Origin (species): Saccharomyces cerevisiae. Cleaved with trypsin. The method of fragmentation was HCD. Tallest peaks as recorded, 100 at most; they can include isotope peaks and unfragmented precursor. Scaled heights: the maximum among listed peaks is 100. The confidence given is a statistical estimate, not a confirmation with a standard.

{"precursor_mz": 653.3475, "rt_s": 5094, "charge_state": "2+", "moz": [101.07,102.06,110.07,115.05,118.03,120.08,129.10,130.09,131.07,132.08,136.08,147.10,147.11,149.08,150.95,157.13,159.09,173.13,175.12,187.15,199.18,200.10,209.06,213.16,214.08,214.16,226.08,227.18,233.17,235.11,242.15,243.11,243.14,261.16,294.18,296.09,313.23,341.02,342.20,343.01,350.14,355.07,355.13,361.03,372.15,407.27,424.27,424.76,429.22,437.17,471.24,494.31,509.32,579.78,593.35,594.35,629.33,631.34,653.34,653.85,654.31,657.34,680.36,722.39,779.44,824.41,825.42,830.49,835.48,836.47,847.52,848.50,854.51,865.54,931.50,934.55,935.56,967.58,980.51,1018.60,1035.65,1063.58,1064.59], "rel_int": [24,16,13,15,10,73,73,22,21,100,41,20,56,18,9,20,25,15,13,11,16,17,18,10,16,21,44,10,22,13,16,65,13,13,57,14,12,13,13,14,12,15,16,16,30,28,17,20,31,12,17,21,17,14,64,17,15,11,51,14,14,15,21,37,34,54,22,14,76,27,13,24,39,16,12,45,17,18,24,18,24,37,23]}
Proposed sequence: NQEVLEWLFK (99%)
Mods: none
Theoretical neutral mass: 1304.6765 Da
Error: +3.0 ppm
Intensity explained: 43%
Backbone bonds with an ion: 8 of 9
Protein match: Citrate synthase, mitochondrial (CIT1, P00890)
Residues: 316-325
Taxon: Saccharomyces cerevisiae
Precursor neutral mass: 1304.680 Da
Residues the ladder does not order: N1-Q2
Peaks accounted for: 101.07 -> imm. Q | 102.06 -> imm. E | 120.08 -> imm. F | 129.10 -> y1-H2O | 130.09 -> y1-NH3 | 147.11 -> y1 | 159.09 -> imm. W | 226.08 -> b2-NH3 | 243.11 -> b2 | 294.18 -> y2 | 342.20 -> internal EVL | 355.13 -> b3-NH3 | 372.15 -> b3 | 407.27 -> y3 | 429.22 -> internal LEW | 593.35 -> y4 | 594.35 -> y4 isotope | 722.39 -> y5 | 835.48 -> y6 | 934.55 -> y7 | 935.56 -> y7 isotope | 1063.58 -> y8 | 1064.59 -> y8 isotope